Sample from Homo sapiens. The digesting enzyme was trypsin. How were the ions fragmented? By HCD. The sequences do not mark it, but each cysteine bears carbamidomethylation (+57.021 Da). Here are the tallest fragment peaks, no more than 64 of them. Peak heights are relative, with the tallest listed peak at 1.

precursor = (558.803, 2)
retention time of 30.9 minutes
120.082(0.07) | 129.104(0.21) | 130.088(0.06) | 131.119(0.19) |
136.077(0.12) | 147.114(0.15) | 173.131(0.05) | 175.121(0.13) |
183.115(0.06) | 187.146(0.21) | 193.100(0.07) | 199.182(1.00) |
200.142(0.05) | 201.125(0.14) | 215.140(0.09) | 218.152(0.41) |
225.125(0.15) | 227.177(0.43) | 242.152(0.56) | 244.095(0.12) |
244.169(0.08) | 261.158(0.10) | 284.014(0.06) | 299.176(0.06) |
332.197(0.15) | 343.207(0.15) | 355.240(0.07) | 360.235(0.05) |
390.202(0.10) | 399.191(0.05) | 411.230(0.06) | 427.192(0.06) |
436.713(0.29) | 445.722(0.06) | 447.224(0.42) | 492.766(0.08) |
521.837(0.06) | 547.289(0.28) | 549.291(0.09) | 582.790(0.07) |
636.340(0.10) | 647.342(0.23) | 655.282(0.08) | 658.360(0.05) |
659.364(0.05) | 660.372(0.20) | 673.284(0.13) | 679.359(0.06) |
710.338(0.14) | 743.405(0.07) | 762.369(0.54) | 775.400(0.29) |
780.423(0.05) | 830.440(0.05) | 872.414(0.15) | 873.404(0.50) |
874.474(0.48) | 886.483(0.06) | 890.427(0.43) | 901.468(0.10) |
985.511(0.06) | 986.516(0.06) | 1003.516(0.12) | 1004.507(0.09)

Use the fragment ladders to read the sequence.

The uncharged mass of the precursor at m/z 558.803 (2+) is 1115.591 Da.

y series read C-terminus first; origin at water plus a proton (19.018):
y1 147.114: +128.096 = K
y2 218.152: +71.038 = A
y4 390.202: +172.050 = a gap consistent with D + G
y5 447.224: +57.022 = G
y7 647.342: +200.118 = a gap consistent with L/I + S, or T + V
y8 762.369: +115.027 = D
y9 890.427: +128.058 = Q
y10 1003.516: +113.089 = L/I
From: last y ion; to: whole peptide (MH+); difference: 113.08 = L/I

From the N-terminus, the b series, with one proton (1.007) as its origin:
b2 227.177: +226.170 = maybe L/I + L/I
b3 355.240: +128.063 = Q

Combined: LLQD<200.118>G<172.050>AK. These steps give only the mass of each gap. Any L could be I.

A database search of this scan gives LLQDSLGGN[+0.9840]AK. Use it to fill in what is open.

- SL: calculated 200.116, observed 200.118
- GN[+0.9840]: calculated 172.048, observed 172.050
The whole peptide comes to 1115.582 Da, against 1115.591 measured.

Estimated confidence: 0.99
Fragment ions: y1-H2O (129.104), y1-NH3 (130.088), y1 (147.114), a2 (199.182), y2-H2O (200.142), y2-NH3 (201.125), y2 (218.152), b2 (227.177), int(LQ) (242.152), int(QD) (244.095), b3 (355.240), y4 (390.202), y9-H2O++ (436.713), y9++ (445.722), y5 (447.224), y7 (647.342), y8 (762.369), y9-H2O (872.414), y9-NH3 (873.404), y9 (890.427), y10-H2O (985.511), y10-H2O M+1 (986.516), y10 (1003.516)